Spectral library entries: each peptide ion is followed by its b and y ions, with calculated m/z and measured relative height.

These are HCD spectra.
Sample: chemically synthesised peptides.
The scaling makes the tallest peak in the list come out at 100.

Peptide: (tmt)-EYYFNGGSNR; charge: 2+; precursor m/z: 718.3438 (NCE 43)
359.213 ... 100 <b1>
522.276 ... 69 <b2>
175.119 ... 59 <y1>
685.339 ... 50 <b3>
490.237 ... 15 <y5>
832.408 ... 15 <b4>
1077.475 ... 15 <y9>
751.348 ... 11 <y7>
289.162 ... 10 <y2>
604.280 ... 10 <y6>
914.411 ... 9 <y8>
433.215 ... 8 <y4>
946.451 ... 7 <b5>
1261.569 ... 5 <b9>
1003.472 ... 4 <b6>

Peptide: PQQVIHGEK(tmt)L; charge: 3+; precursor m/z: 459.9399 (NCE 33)
675.424 ... 100 <y4>
406.745 ... 71 <y5++>
812.483 ... 43 <y5>
226.119 ... 30 <b2>
453.246 ... 27 <b4>
489.360 ... 26 <y2>
640.880 ... 19 <y9++>
354.177 ... 17 <b3>
925.567 ... 16 <y6>
463.287 ... 15 <y6++>
576.851 ... 15 <y8++>
618.402 ... 14 <y3>
566.330 ... 13 <b5>
132.102 ... 10 <y1>
512.821 ... 9 <y7++>
352.198 ... 8 <b6++>
623.859 ... 6 <b9++>
380.709 ... 4 <b7++>
445.230 ... 4 <b8++>
1024.635 ... 4 <y7>

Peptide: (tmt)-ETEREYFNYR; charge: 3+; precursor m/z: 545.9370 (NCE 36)
649.814 ... 100 <b8++>
599.294 ... 71 <y4>
762.357 ... 65 <y5>
175.119 ... 48 <y1>
891.400 ... 48 <y6>
589.303 ... 41 <b3>
519.259 ... 38 <b6++>
639.299 ... 38 <y9++>
592.793 ... 35 <b7++>
731.346 ... 35 <b9++>
452.225 ... 32 <y3>
524.254 ... 32 <y7++>
460.260 ... 31 <b2>
359.213 ... 27 <b1>
373.206 ... 23 <b4++>
437.727 ... 18 <b5++>
338.182 ... 14 <y2>
588.775 ... 6 <y8++>
1298.621 ... 5 <b8>
1037.510 ... 2 <b6>
1277.591 ... 2 <y9>
300.150 ... 1 <y4++>
381.682 ... 1 <y5++>

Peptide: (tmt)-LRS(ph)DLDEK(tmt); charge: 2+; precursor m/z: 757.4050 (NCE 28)
505.318 ... 100 <y2>
733.429 ... 45 <y4>
376.276 ... 33 <y1>
1009.492 ... 28 <b6>
499.355 ... 24 <b2>
781.381 ... 21 <b4>
848.456 ... 12 <y5>
620.345 ... 9 <y3>
586.281 ... 7 <y7++>
1015.455 ... 6 <y6>
894.465 ... 5 <b5>
343.254 ... 4 <b1>
1138.534 ... 4 <b7>

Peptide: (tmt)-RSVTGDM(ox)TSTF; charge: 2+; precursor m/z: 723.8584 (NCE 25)
641.319 ... 100 <b10++>
423.238 ... 96 <b6++>
590.795 ... 49 <b9++>
845.468 ... 42 <b6>
267.134 ... 22 <y2>
602.249 ... 21 <y5>
547.279 ... 18 <b8++>
166.086 ... 8 <y1>
1180.583 ... 7 <b9>
496.755 ... 6 <b7++>
572.372 ... 6 <b3>
386.271 ... 5 <b1>
1093.551 ... 5 <b8>
673.419 ... 4 <b4>
875.345 ... 4 <y8>
992.503 ... 4 <b7>
354.166 ... 3 <y3>

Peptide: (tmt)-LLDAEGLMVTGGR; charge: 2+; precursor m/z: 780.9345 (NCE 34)
571.365 ... 100 <b3>
990.504 ... 96 <y10>
343.254 ... 74 <b1>
1218.615 ... 49 <y12>
790.424 ... 38 <y8>
1105.531 ... 34 <y11>
941.551 ... 32 <b7>
828.466 ... 31 <b6>
771.445 ... 29 <b5>
1072.591 ... 29 <b8>
456.338 ... 26 <b2>
175.119 ... 20 <y1>
1171.659 ... 14 <b9>
642.402 ... 13 <b4>
919.467 ... 12 <y9>
390.210 ... 9 <y4>
620.318 ... 9 <y6>
1386.750 ... 9 <b12>
289.162 ... 7 <y3>
489.278 ... 7 <y5>
1272.707 ... 5 <b10>
733.403 ... 3 <y7>
1329.729 ... 2 <b11>

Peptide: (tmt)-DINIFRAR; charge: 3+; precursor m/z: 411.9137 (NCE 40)
345.197 ... 100 <b1>
572.324 ... 55 <b3>
458.281 ... 50 <b2>
175.119 ... 46 <y1>
445.272 ... 25 <y7++>
246.156 ... 24 <y2>
388.730 ... 7 <y6++>
331.708 ... 5 <y5++>
549.326 ... 5 <y4>
662.410 ... 4 <y5>
685.408 ... 4 <b4>
776.453 ... 3 <y6>
201.632 ... 2 <y3++>
275.166 ... 2 <y4++>
402.257 ... 2 <y3>
832.477 ... 2 <b5>

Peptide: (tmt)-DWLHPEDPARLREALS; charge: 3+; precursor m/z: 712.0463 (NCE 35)
506.799 ... 100 <y9++>
644.361 ... 24 <b3>
781.419 ... 18 <b4>
110.071 ... 12 <immonium H>
1122.542 ... 12 <b7>
345.197 ... 11 <b1>
531.276 ... 11 <b2>
677.360 ... 10 <y12++>
564.312 ... 7 <y10++>
1012.590 ... 6 <y9>
561.775 ... 4 <b7++>
895.471 ... 4 <y15++>
391.213 ... 3 <b4++>
745.889 ... 3 <y13++>
504.261 ... 2 <b6++>
688.399 ... 2 <y6>
1007.515 ... 2 <b6>
219.134 ... 1 <y2>
802.431 ... 1 <y14++>

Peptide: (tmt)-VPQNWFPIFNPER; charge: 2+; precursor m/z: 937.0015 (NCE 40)
329.239 ... 100 <b1>
872.462 ... 70 <y7>
175.119 ... 51 <y1>
1544.765 ... 46 <y12>
401.214 ... 33 <y3>
668.393 ... 26 <b4>
1019.531 ... 25 <y8>
854.472 ... 19 <b5>
662.326 ... 15 <y5>
1001.541 ... 15 <b6>
1205.610 ... 15 <y9>
515.257 ... 14 <y4>
1319.653 ... 14 <y10>
554.350 ... 11 <b3>
775.410 ... 5 <y6>
426.291 ... 4 <b2>
1447.712 ... 3 <y11>
304.162 ... 2 <y2>